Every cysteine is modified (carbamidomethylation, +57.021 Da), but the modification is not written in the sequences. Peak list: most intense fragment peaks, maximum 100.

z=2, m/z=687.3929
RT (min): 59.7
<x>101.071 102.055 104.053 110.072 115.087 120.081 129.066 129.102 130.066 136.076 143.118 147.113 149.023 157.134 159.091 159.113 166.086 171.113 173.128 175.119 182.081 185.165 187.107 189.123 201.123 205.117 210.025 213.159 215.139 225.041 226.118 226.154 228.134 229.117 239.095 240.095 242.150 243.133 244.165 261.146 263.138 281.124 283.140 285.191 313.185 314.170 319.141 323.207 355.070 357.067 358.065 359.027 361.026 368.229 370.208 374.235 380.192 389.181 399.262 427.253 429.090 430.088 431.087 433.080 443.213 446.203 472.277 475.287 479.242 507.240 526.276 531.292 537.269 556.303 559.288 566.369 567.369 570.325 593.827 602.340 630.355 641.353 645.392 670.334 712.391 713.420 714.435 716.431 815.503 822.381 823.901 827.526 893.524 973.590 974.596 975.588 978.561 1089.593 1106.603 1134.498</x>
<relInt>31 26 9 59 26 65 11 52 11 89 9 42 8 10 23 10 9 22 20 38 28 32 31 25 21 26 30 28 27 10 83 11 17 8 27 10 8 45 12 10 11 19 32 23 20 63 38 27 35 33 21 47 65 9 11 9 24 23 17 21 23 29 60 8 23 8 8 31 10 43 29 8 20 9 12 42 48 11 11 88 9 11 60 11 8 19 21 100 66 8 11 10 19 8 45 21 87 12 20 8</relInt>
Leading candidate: LGPQYVAGITNLK
Confidence: confident
Chemical formula: C63H104N16O18 | Calculated monoisotopic mass: 1372.7715 Da | Intensity explained: 30% | Backbone bonds with an ion: 7 of 12 | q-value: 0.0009 | Source protein: Lactotransferrin (LTF, P02788) | Location: 682-694 | Organism: Homo sapiens | Observed mass: 1372.771 Da | Peptide ends: one end was not made by the enzyme | Stretches of unproven order: L1-G2, P3-Q4, G8-I9, T10-L12
Matched peaks:
| m/z | ion |
|---|---|
| 101.071 | imm Q |
| 129.102 | y1-H2O |
| 136.076 | imm Y |
| 143.118 | a2 |
| 147.113 | y1 |
| 171.113 | b2 |
| 228.134 | int(VAG) |
| 242.150 | int(AGI) |
| 283.140 | int(GPQ) |
| 389.181 | int(PQY) |
| 446.203 | int(GPQY) |
| 475.287 | y4 |
| 531.292 | a5 |
| 559.288 | b5 |
| 593.827 | y11-NH3++ |
| 602.340 | y11++ |
| 645.392 | y6 |
| 716.431 | y7 |
| 815.503 | y8 |
| 978.561 | y9 |
| 1089.593 | y10-NH3 |

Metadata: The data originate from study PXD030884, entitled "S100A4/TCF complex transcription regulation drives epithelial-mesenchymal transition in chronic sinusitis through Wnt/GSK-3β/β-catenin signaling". Sample source (organism): Homo sapiens. Experimental condition: material: nasal mucosa tissue; clinical group: chronic rhinosinusitis. Peptides were generated by digestion with trypsin. Spectra were recorded on Q Exactive HF using HCD fragmentation.